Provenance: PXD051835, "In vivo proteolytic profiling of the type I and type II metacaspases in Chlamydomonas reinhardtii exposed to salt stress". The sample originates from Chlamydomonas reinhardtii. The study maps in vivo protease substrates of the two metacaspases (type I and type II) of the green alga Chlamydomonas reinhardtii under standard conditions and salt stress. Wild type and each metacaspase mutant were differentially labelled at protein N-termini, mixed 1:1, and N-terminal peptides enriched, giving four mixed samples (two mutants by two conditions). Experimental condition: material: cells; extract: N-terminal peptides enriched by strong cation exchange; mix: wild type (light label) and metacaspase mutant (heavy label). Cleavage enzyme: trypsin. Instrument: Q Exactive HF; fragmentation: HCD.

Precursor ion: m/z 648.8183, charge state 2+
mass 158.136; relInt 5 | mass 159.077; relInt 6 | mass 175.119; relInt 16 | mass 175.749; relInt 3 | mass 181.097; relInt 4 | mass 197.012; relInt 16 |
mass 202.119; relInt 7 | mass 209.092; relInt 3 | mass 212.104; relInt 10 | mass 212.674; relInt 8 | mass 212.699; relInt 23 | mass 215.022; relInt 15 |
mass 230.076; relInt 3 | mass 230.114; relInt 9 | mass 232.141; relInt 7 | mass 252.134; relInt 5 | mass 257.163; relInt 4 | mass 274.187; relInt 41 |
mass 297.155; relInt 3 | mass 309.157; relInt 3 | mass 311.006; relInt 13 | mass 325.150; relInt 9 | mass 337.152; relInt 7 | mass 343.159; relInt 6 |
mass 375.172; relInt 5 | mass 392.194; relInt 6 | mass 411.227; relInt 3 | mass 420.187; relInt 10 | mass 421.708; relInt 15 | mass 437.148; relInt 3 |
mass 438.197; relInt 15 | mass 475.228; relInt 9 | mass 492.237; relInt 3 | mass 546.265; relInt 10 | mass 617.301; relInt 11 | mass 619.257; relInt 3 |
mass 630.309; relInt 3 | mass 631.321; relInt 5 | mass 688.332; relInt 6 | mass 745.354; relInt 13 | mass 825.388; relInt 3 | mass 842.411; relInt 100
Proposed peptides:
1) QPAGTPGAAAGGEGR	0.99
Modifications: none; Elemental formula: C52H85N19O20; Share of listed intensity explained: 56%; Backbone bonds with an ion: 9 of 14; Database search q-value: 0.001; Protein: Uncharacterized protein (CHLRE_09g391100v5, A0A2K3DDH8); Order not shown by the fragments: Q1-A3, G4-T5, G11-E13
Ion assignments:
- 175.119: y1
- 232.141: y2
- 475.228: y5
- 546.265: y6
- 617.301: y7
- 309.157: y7²⁺
- 688.332: y8
- 745.354: y9
- 842.411: y10
- 421.708: y10²⁺
- 297.155: b3
- 825.388: y10-NH3
- 492.237: y12-NH3²⁺
- 209.092: b2-NH3
- 337.152: b4-NH3
- 438.197: b5-NH3
- 159.077: int GT
- 212.104: int AGT-H2O
- 230.114: int AGT